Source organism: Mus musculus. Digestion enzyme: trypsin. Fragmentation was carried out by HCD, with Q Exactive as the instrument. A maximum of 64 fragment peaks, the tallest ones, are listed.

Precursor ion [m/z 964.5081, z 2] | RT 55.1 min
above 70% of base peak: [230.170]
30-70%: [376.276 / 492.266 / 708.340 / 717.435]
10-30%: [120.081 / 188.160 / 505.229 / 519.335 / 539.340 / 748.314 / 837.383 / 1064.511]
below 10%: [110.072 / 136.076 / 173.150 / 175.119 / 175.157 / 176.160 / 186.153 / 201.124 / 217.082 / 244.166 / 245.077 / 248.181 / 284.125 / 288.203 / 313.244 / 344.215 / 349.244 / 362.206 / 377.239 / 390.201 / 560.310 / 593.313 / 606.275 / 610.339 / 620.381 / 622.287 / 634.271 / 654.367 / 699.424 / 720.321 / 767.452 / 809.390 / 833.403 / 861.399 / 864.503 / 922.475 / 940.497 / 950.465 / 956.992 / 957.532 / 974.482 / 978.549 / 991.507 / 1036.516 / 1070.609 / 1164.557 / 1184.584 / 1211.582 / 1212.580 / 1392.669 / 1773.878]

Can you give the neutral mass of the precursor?
Neutral mass = 2 × (m/z − 1.00728) = 1927.002 Da.

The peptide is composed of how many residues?
Residues: 12.

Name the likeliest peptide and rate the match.
[TMT6plex]-FDTDELNFPTE[Methyl]K[TMT6plex] 90%

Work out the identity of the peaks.
376.276 = y1, 519.335 = y2, 620.381 = y3, 717.435 = y4, 864.503 = y5, 978.549 = y6, 377.239 = b1, 492.266 = b2, 593.313 = b3, 708.340 = b4, 837.383 = b5, 950.465 = b6, 1064.511 = b7, 1211.582 = b8, 699.424 = y4-H2O, 349.244 = a1, 809.390 = a5, 922.475 = a6, 1036.516 = a7, 217.082 = DT internal, 245.077 = DE internal, 120.081 = Imm-F, 230.170 = cleaved tag, 1212.580 = b8 isotope

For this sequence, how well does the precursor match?
The calculated m/z comes out at 964.5063, for an error of +1.9 ppm.